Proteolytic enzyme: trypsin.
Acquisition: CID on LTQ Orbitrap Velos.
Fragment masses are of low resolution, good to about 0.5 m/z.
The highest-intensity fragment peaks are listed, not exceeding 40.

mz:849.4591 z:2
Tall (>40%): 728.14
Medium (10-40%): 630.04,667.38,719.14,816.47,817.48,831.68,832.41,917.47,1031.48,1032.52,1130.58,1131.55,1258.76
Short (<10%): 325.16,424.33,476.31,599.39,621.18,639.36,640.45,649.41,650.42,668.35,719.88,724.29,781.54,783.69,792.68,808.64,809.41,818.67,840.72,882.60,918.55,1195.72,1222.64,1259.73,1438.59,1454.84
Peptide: NEPVKVNTPGSVSEIK - 0.99
Mods: none | Calculated mass: 1696.8996 Da | Explained intensity: 83% | Bond coverage: 9 of 15 | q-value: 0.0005 | Precursor neutral mass: 1696.904 Da
Annotation: 476.31 y4, 816.47 y8, 917.47 y9, 1031.48 y10, 1130.58 y11, 1258.76 y12, 630.04 y12^2, 1454.84 y14, 728.14 y14^2, 792.68 y15^2, 667.38 b6, 781.54 b7, 882.60 b8, 1222.64 b12, 1438.59 b14, 783.69 y15-H2O^2, 649.41 b6-H2O, 650.42 b6-NH3, 639.36 a6, 719.14 y14-H2O^2 or y7, 668.35 b6+i, 817.48 y8+i, 918.55 y9+i, 1032.52 y10+i, 1131.55 y11+i, 1259.73 y12+i